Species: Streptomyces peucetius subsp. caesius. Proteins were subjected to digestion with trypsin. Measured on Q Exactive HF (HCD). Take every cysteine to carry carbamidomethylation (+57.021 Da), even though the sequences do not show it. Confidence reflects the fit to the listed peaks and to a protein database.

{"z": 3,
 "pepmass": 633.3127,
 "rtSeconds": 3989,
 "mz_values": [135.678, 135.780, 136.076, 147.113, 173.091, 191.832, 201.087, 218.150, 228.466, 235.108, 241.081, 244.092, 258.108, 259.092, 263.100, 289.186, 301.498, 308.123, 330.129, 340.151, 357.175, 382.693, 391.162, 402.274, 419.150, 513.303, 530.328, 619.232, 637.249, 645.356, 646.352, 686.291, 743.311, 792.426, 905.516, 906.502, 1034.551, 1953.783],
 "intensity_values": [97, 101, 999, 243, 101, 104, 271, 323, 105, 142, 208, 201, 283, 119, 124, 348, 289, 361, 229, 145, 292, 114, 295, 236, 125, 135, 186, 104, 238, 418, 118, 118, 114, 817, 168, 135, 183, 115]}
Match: SGYAEEVQELFDQLAAK
Certainty: confident
Chemical formula: C84H128N20O30; Theoretical neutral mass: 1896.9105 Da; Mass error: +3.0 ppm; Intensity explained: 81%; Observed mass: 1896.916 Da; Order not shown by the fragments: S1-Y3, A4-E6, V7-Q8
Labelled peaks: y1 = 147.113, y2 = 218.150, y3 = 289.186, y4 = 402.274, y5 = 530.328, y6 = 645.356, y7 = 792.426, y8 = 905.516, y9 = 1034.551, b3 = 308.123, b6 = 637.249, y5-NH3 = 513.303, b6-H2O = 619.232, int AE-CO = 173.091, int AE = 201.087, int YA = 235.108, int EE-H2O = 241.081, int DQ = 244.092, int QE = 258.108, int EE = 259.092, int FD = 263.100, int AEE = 330.129, int EVQ = 357.175, int FDQ = 391.162, imm(Y) = 136.076